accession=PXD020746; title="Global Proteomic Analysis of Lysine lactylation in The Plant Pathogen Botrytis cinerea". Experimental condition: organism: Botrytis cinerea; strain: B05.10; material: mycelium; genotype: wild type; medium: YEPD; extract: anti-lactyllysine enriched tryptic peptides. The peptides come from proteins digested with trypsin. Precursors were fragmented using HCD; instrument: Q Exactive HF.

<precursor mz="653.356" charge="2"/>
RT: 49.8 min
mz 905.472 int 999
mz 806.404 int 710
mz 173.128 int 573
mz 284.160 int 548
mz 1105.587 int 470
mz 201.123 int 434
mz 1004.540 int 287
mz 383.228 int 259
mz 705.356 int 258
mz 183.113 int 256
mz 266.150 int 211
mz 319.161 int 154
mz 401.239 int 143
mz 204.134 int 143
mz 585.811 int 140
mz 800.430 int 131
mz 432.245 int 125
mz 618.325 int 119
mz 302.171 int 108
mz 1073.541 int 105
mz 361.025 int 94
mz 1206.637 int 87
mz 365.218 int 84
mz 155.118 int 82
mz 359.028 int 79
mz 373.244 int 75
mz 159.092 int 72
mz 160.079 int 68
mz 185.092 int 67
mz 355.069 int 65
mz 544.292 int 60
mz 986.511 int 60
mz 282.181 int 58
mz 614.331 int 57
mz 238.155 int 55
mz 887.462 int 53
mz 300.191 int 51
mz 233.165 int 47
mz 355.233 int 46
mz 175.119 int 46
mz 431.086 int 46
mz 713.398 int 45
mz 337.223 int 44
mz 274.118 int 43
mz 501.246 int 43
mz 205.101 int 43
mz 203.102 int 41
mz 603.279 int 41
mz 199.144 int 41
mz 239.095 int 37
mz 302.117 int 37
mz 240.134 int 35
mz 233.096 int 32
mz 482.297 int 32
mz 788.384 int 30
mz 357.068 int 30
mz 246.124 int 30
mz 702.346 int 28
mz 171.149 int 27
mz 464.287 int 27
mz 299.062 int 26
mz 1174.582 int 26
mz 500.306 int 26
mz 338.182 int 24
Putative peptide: VTTVVTSWLDGK
Reliability: 0.99
PTMs: none
Formula: C59H96N14O19
Explained intensity: 76%
Bonds covered: 10 of 11
Stretches of unproven order: G11-K12
Fragment ions:
mz 905.472 int 999 ann y8
mz 806.404 int 710 ann y7
mz 173.128 int 573 ann a2
mz 284.160 int 548 ann b3-H2O
mz 1105.587 int 470 ann y10
mz 201.123 int 434 ann b2
mz 1004.540 int 287 ann y9
mz 383.228 int 259 ann b4-H2O
mz 705.356 int 258 ann y6
mz 183.113 int 256 ann b2-H2O
mz 266.150 int 211 ann unknown
mz 319.161 int 154 ann y3
mz 401.239 int 143 ann b4
mz 204.134 int 143 ann y2
mz 585.811 int 140 ann unknown
mz 800.430 int 131 ann unknown
mz 432.245 int 125 ann y4
mz 618.325 int 119 ann y5
mz 302.171 int 108 ann b3
mz 1073.541 int 105 ann unknown
mz 361.025 int 94 ann unknown
mz 1206.637 int 87 ann y11
mz 365.218 int 84 ann unknown
mz 155.118 int 82 ann unknown
mz 359.028 int 79 ann unknown
mz 373.244 int 75 ann a4
mz 159.092 int 72 ann imm(W)
mz 160.079 int 68 ann unknown
mz 185.092 int 67 ann internal TT-H2O
mz 355.069 int 65 ann unknown
mz 544.292 int 60 ann y10-H2O++
mz 986.511 int 60 ann unknown
mz 282.181 int 58 ann internal TVV-H2O
mz 614.331 int 57 ann unknown
mz 238.155 int 55 ann unknown
mz 887.462 int 53 ann y8-H2O
mz 300.191 int 51 ann internal TVV
mz 233.165 int 47 ann unknown
mz 355.233 int 46 ann unknown
mz 175.119 int 46 ann unknown
mz 431.086 int 46 ann unknown
mz 713.398 int 45 ann unknown
mz 337.223 int 44 ann unknown
mz 274.118 int 43 ann internal SW
mz 501.246 int 43 ann unknown
mz 205.101 int 43 ann unknown
mz 203.102 int 41 ann internal TT
mz 603.279 int 41 ann unknown
mz 199.144 int 41 ann internal VV
mz 239.095 int 37 ann unknown
mz 302.117 int 37 ann unknown
mz 240.134 int 35 ann unknown
mz 233.096 int 32 ann unknown
mz 482.297 int 32 ann b5-H2O
mz 788.384 int 30 ann unknown
mz 357.068 int 30 ann unknown
mz 246.124 int 30 ann internal SW-CO
mz 702.346 int 28 ann unknown
mz 171.149 int 27 ann internal VV-CO
mz 464.287 int 27 ann unknown
mz 299.062 int 26 ann unknown
mz 1174.582 int 26 ann unknown
mz 500.306 int 26 ann b5
mz 338.182 int 24 ann unknown